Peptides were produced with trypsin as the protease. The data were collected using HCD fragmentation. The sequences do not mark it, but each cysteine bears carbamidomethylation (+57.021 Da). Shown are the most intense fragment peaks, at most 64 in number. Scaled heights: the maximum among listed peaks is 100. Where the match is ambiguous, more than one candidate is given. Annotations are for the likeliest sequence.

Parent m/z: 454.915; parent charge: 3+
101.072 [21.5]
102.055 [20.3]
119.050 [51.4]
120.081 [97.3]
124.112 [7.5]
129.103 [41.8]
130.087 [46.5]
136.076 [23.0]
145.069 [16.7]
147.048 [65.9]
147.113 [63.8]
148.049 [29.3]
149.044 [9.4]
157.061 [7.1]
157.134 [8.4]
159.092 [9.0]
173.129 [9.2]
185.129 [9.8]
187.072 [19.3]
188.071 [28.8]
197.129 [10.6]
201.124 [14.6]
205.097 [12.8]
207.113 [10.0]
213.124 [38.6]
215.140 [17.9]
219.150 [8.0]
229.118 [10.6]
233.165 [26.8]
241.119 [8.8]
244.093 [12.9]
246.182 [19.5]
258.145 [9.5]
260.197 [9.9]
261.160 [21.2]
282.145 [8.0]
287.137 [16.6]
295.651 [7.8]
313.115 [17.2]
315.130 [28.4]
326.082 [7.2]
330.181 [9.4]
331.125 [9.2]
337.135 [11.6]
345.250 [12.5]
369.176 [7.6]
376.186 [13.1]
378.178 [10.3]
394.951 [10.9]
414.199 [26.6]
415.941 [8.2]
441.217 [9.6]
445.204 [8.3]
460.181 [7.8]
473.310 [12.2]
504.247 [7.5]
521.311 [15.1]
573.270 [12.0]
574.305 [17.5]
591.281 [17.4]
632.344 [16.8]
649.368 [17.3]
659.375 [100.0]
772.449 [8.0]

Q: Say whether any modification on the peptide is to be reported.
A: Nope.

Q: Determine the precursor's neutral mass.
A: Using (m/z − 1.00728) × 3, the mass is 1361.723 Da.

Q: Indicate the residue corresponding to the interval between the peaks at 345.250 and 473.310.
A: For a gap of 128.060, the match is glutamine (Q), with residue mass 128.059.

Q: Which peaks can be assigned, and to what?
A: y1 +K = 147.113 | y2 +V = 246.182 | y3 +V = 345.250 | y3(2+) = 173.129 | y4 +Q = 473.310 | y6 +GE = 659.375 | b2 +FL = 261.160 | b3 +D = 376.186 | b4 +Q = 504.247 | b5 +S = 591.281 | y1-H2O = 129.103 | y1-NH3 = 130.087 | b5-H2O = 573.270 | a2 = 233.165 | internal SLG = 258.145 | internal DQS-H2O = 313.115 | internal GEQ = 315.130 | internal DQS = 331.125 | internal GEQV = 414.199 | immonium Q = 101.072 | immonium E = 102.055 | immonium F = 120.081

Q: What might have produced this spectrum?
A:
#1 FLDQSLGEQVVK	firm, 99%

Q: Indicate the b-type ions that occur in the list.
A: b2, b3, b4 and b5.

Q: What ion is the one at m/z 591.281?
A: m/z 591.281 is labelled b5, which refers to the first 5 residues (FLDQS), charge 1+.